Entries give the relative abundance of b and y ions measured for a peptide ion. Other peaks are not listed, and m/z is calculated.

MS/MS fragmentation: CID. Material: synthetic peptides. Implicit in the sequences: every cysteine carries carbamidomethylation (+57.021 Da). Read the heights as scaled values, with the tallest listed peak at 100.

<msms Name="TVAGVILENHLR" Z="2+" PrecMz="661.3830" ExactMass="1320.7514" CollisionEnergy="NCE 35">
<m_z>201.12 272.16 288.20 329.18 391.22 425.26 428.25 447.76 497.30 517.79 525.81 539.30 541.33 561.32 574.33 610.86 668.35 781.43 783.46 894.52 897.50 993.58 1034.56 1050.61 1121.64 1147.65</m_z>
<RelativeIntensity>3 3 7 6 2 9 9 8 5 2 25 29 7 100 4 3 32 67 3 92 2 8 8 14 22 9</RelativeIntensity>
<annotation>"b2+" "b3+" "y2+" "b4+" "y6++" "y3+" "b5+" "y7++" "y8++" "b10++" "y9++" "y4+" "b6+" "y10++" "b11++" "y11++" "y5+" "y6+" "b8+" "y7+" "b9+" "y8+" "b10+" "y9+" "y10+" "b11+"</annotation>
</msms>

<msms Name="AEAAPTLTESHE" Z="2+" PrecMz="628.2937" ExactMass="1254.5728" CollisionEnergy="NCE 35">
<m_z>201.09 272.12 343.16 372.15 457.22 492.74 501.19 528.25 541.26 554.77 592.78 602.24 654.35 715.33 755.39 816.37 884.44 913.43 984.46 1055.50</m_z>
<RelativeIntensity>10 17 26 2 13 6 4 7 2 3 3 11 4 2 3 2 2 100 12 17</RelativeIntensity>
<annotation>"b2+" "b3+" "b4+" "y3+" "y8++" "y9++" "y4+" "y10++" "b6+" "b11++" "y11++" "y5+" "b7+" "y6+" "b8+" "y7+" "b9+" "y8+" "y9+" "y10+"</annotation>
</msms>

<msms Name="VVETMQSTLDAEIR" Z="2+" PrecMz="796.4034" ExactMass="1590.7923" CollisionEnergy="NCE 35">
<m_z>288.20 328.19 417.25 429.23 488.28 516.77 560.27 582.29 603.31 632.81 688.33 697.34 716.39 746.87 775.37 817.44 876.41 904.47 989.50 1032.53 1104.52 1163.57 1175.56 1264.62 1304.60 1393.66 1417.69</m_z>
<RelativeIntensity>19 6 29 10 36 2 24 3 76 5 44 41 41 5 17 41 11 100 22 92 30 29 21 40 19 16 14</RelativeIntensity>
<annotation>"y2+" "b3+" "y3+" "b4+" "y4+" "y9++" "b5+" "y10++" "y5+" "y11++" "b6+" "y12++" "y6+" "y13++" "b7+" "y7+" "b8+" "y8+" "b9+" "y9+" "b10+" "y10+" "b11+" "y11+" "b12+" "y12+" "b13+"</annotation>
</msms>

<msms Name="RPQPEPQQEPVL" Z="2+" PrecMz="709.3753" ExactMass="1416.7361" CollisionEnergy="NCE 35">
<m_z>231.17 254.16 328.22 382.22 457.27 481.25 545.77 585.32 594.29 608.32 643.83 810.44 833.43 961.48 1036.53 1090.53 1164.59</m_z>
<RelativeIntensity>2 5 27 5 4 3 17 4 24 18 100 14 9 18 5 91 6</RelativeIntensity>
<annotation>"y2+" "b2+" "y3+" "b3+" "y4+" "b8++" "b9++" "y5+" "b10++" "b5+" "b11++" "y7+" "b7+" "b8+" "y9+" "b9+" "y10+"</annotation>
</msms>

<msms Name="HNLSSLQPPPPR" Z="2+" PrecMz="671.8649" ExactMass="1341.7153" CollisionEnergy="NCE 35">
<m_z>252.11 365.19 369.22 452.23 466.28 539.26 546.31 563.33 603.34 652.34 691.39 780.40 804.47 877.45 891.50 974.51 978.54 1071.56 1091.62 1205.66</m_z>
<RelativeIntensity>11 5 4 3 10 3 2 100 2 8 14 59 7 4 11 2 28 1 31 15</RelativeIntensity>
<annotation>"b2+" "b3+" "y3+" "b4+" "y4+" "b5+" "y10++" "y5+" "y11++" "b6+" "y6+" "b7+" "y7+" "b8+" "y8+" "b9+" "y9+" "b10+" "y10+" "y11+"</annotation>
</msms>

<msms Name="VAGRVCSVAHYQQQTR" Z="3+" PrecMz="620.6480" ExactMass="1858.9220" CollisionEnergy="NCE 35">
<m_z>276.17 365.69 384.24 404.23 412.21 415.22 450.74 480.74 483.30 516.25 519.27 532.28 565.79 600.80 609.30 643.33 660.34 664.83 689.32 728.86 730.37 738.85 792.89 816.90 823.41 829.43 843.41 845.42 880.93 900.47 960.46 1031.50 1037.53</m_z>
<RelativeIntensity>4 3 3 8 5 4 4 47 5 17 55 26 8 29 51 12 67 23 5 14 10 9 18 5 100 26 10 9 8 79 19 8 9</RelativeIntensity>
<annotation>"y2+" "b7++" "b4+" "y3+" "y6++" "b8++" "b9++" "y7++" "b5+" "y8++" "b10++" "y4+" "y9++" "b11++" "y10++" "b6+" "y5+" "b12++" "y11++" "b13++" "b7+" "y12++" "b14++" "y13++" "y6+" "b8+" "b15++" "y14++" "y15++" "b9+" "y7+" "y8+" "b10+"</annotation>
</msms>

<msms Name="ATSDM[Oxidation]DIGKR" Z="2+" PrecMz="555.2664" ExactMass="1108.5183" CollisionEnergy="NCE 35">
<m_z>173.09 175.12 303.21 360.24 368.19 375.15 425.71 469.22 473.32 519.75 522.19 588.35 637.21 735.38 750.30 850.41 935.41 937.44</m_z>
<RelativeIntensity>7 14 7 34 27 20 14 100 61 39 34 16 20 34 7 9 7 23</RelativeIntensity>
<annotation>"b2+" "y1+" "y2+" "y3+" "y6++" "b4+" "y7++" "y8++" "y4+" "y9++" "b5+" "y5+" "b6+" "y6+" "b7+" "y7+" "b9+" "y8+"</annotation>
</msms>

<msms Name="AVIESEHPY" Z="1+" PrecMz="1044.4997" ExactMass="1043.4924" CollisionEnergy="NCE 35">
<m_z>413.24 416.19 500.27 545.24 629.31 632.27 761.31 766.37 863.43 874.39</m_z>
<RelativeIntensity>3 6 2 1 9 8 4 100 7 4</RelativeIntensity>
<annotation>"b4+" "y3+" "b5+" "y4+" "b6+" "y5+" "y6+" "b7+" "b8+" "y7+"</annotation>
</msms>

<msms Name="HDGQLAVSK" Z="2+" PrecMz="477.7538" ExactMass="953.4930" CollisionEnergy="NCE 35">
<m_z>147.11 219.59 234.14 253.09 276.13 310.11 311.65 333.21 351.71 361.19 404.25 438.17 517.33 551.26 622.29 645.39 702.41 721.36 808.39 817.44</m_z>
<RelativeIntensity>15 4 48 56 7 4 11 15 7 7 30 33 11 26 41 7 100 81 48 85</RelativeIntensity>
<annotation>"y1+" "b4++" "y2+" "b2+" "b5++" "b3+" "b6++" "y3+" "y7++" "b7++" "y4+" "b4+" "y5+" "b5+" "b6+" "y6+" "y7+" "b7+" "b8+" "y8+"</annotation>
</msms>

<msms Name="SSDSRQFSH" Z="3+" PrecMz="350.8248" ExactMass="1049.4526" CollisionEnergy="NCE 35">
<m_z>156.08 175.07 243.11 259.62 267.12 290.10 331.15 337.67 381.19 390.18 404.68 438.70 448.20 482.22 518.24</m_z>
<RelativeIntensity>14 10 2 1 2 5 4 2 30 4 36 100 14 26 1</RelativeIntensity>
<annotation>"y1+" "b2+" "y2+" "y4++" "b5++" "b3+" "b6++" "y5++" "y6++" "y3+" "b7++" "y7++" "b8++" "y8++" "y4+"</annotation>
</msms>